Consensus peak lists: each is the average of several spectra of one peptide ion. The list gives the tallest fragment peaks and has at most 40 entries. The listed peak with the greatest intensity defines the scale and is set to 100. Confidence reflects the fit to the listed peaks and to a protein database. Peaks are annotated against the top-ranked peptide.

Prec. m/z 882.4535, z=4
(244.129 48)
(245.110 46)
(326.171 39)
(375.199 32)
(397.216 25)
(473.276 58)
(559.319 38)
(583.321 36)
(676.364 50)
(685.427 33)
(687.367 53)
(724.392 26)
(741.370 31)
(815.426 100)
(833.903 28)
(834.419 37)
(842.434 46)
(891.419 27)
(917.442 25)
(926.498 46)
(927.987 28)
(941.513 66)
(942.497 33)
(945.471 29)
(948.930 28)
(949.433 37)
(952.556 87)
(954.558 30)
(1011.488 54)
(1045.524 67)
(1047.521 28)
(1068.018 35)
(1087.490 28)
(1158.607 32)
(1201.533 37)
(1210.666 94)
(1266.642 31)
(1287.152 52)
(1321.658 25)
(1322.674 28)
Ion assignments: 375.199 -> y(3) | 559.319 -> y(5) | 687.367 -> y(6) | 815.426 -> y(7) | 1045.524 -> y(9) | 1158.607 -> y(10) | 1321.658 -> y(11) | 926.498 -> y(8)-H2O | 917.442 -> y(16)-NH3(2+) | 1047.521 -> y(18)-NH3(2+) | 1322.674 -> y(23)-H2O(2+)
Match: VITVNIQPVHMAIMEGETEIYLTEQQALAER [weak, 60%]

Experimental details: Species of origin: Escherichia coli. The fragments were produced by HCD.